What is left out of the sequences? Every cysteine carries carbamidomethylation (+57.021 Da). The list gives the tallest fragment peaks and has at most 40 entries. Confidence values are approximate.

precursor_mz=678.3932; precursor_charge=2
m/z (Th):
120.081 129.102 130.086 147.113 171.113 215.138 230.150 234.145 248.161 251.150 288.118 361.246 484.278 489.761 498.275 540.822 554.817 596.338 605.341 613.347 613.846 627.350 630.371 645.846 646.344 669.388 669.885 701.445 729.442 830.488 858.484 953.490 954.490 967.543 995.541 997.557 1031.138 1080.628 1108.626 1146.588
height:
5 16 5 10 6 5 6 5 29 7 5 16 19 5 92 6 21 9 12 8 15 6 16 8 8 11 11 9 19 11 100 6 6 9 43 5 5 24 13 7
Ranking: {"RFNLVVEHITK": "very high"}
Modified residues: none | Formula: C62H102N18O16 | Monoisotopic mass: 1354.7721 Da | Intensity explained: 84% | Cleavages seen: 6 of 10 | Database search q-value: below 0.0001 | Protein's organism: Flavobacterium johnsoniae | Measured neutral mass: 1354.772 Da
Labelled peaks: {"120.08": "imm(F)", "129.10": "y(1)-H2O", "130.09": "y(1)-NH3", "147.11": "y(1)", "215.14": "internal IT", "230.15": "y(2)-H2O", "248.16": "y(2)", "251.15": "internal HI", "361.25": "y(3)", "489.76": "b(8)-NH3 2+", "498.28": "b(8) 2+", "554.82": "b(9) 2+", "596.34": "b(10)-H2O 2+", "605.34": "b(10) 2+", "613.35": "b(5)-NH3", "627.35": "y(5)", "630.37": "b(5)", "669.39": "precursor-H2O 2+", "669.89": "precursor-NH3 2+", "701.45": "a(6)", "729.44": "b(6)", "830.49": "a(7)", "858.48": "b(7)", "967.54": "a(8)", "995.54": "b(8)", "1080.63": "a(9)", "1108.63": "b(9)"}

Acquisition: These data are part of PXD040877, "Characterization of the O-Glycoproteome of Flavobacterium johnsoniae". Taxonomy: Flavobacterium johnsoniae UW101. Conditions of this sample: strain: UW101; extract: SDS-PAGE gel bands, trypsin digest. The digesting enzyme was trypsin. The spectra were recorded on Orbitrap Fusion Lumos.